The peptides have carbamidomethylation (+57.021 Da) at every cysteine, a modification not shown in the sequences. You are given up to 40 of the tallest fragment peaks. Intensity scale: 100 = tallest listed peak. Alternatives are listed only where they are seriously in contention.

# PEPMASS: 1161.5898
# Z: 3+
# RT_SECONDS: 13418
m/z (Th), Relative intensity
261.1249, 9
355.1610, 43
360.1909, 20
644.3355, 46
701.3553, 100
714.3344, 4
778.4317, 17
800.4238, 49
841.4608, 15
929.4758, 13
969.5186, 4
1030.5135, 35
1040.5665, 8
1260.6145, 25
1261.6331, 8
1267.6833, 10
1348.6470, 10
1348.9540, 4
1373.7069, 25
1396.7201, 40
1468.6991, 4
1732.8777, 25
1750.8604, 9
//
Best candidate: VLAQLCGVQAQVEPEQPYVLVMTEVGPSDVAR
Conf.: 0.90
Error: -3.1 ppm | Bonds covered: 13 of 31 | Protein match: phosphoenolpyruvate--protein phosphotransferase (fruB, Q88PQ5) | Position in protein: 527-558 | Precursor neutral mass: 3481.748 Da | Stretches of unproven order: V1-V8, Q11-V12, P14-Q16, P17-V19, V21-M22, P27-R32
Peaks accounted for: 701.3553 is y7 | 800.4238 is y8 | 644.3355 is y6 | 355.1610 is PEQ internal | 1396.7201 is b13 | 1030.5135 is y10 | 1732.8777 is y16 | 1373.7069 is y13 | 1260.6145 is y12 | 360.1909 is PYV internal | 841.4608 is b8 | 929.4758 is y9 | 1267.6833 is b12 | 1750.8604 is b16 | 261.1249 is PY internal | 1040.5665 is b10 | 969.5186 is b9

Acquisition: Sample organism: Pseudomonas putida KT2440. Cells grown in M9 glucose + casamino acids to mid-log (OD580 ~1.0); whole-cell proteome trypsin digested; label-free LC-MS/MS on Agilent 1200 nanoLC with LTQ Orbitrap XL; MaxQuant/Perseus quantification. Experimental condition: strain: PaW85 (KT2440 isogenic); material: whole cells; genotype: wild type; medium: M9 glucose + casamino acids; time: mid-log phase. Enzyme: trypsin. These spectra were measured on LTQ Orbitrap XL.